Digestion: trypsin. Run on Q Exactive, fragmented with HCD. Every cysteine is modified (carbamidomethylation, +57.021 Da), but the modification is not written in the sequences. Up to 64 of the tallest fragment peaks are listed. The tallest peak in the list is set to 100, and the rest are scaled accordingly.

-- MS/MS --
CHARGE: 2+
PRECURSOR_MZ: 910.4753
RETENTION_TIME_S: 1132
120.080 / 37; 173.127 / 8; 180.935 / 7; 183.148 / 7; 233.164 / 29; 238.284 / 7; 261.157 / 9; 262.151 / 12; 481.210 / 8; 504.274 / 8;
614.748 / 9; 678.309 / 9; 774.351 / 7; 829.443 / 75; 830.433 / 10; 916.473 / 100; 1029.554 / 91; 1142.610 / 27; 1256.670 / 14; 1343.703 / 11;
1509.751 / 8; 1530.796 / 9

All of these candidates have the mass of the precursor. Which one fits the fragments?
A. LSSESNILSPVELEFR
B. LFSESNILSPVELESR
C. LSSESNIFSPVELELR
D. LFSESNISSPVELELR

B.

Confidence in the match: 0.99
Peak labels:
mz,ion
120.080,imm(F)
233.164,a2
261.157,b2
262.151,y2
504.274,y4
678.309,b6
774.351,b7-NH3
829.443,y7
916.473,y8
1029.554,y9
1256.670,y11
1343.703,y12